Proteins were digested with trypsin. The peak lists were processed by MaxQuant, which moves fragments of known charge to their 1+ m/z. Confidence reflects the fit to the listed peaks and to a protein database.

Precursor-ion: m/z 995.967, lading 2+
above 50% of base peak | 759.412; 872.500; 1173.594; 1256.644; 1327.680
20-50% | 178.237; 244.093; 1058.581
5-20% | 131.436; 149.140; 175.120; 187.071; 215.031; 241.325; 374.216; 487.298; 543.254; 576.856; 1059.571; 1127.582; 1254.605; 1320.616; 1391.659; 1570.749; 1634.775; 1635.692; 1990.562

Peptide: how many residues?
It has 18 residues.

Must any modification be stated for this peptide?
Reportable modification: yes; oxidation on M8.

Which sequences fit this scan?
GEGLDQAM(+15.99)DWLSNALQAR
Assignment confidence: firm

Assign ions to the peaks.
y7 = 759.412; y10 = 1173.594; y8 = 872.500; y12-CH4SO = 1327.680; y11-CH4SO = 1256.644; y9 = 1058.581; b3 = 244.093; y3 = 374.216; y1 = 175.120; y11 = 1320.616; y14 = 1634.775; y12 = 1391.659; y4 = 487.298; b2 = 187.071

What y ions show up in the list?
y1, y3, y4, y7, y8, y9, y10, y11, y12 and y14.

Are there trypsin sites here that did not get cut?
No.

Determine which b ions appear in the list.
b2 and b3.